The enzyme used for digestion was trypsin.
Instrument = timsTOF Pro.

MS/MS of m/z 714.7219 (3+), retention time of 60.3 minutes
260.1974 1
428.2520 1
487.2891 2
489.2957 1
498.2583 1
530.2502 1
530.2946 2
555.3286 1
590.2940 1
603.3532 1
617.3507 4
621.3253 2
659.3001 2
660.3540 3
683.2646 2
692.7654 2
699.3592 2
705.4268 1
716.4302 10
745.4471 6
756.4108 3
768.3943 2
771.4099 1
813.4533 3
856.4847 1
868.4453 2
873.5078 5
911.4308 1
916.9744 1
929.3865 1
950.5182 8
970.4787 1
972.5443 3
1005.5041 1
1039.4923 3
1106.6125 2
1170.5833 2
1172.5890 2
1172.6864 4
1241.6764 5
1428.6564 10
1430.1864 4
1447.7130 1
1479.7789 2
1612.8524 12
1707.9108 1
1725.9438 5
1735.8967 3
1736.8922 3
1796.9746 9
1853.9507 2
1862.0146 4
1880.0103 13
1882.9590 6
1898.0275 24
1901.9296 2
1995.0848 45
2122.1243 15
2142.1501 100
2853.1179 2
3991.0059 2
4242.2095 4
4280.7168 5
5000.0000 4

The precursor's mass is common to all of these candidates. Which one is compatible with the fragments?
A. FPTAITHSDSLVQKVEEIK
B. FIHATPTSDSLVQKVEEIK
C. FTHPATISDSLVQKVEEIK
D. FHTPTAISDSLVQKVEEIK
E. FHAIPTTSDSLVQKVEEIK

Choose A, FPTAITHSDSLVQKVEEIK.

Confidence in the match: 99%
Peaks accounted for:
260.1974 y2
428.2520 y7-H2O^2
530.2946 b5
617.3507 y5
699.3592 b13^2
745.4471 y6
756.4108 y13^2
856.4847 y7-NH3
868.4453 b16-H2O^2
873.5078 y7
1039.4923 b10-H2O
1170.5833 b11
1172.6864 y10
1612.8524 y14
1707.9108 y15-H2O
1725.9438 y15
1735.8967 b16-H2O
1736.8922 b16-NH3
1796.9746 y16
1880.0103 y17-H2O
1882.9590 b17
1898.0275 y17
1995.0848 y18
2142.1501 parent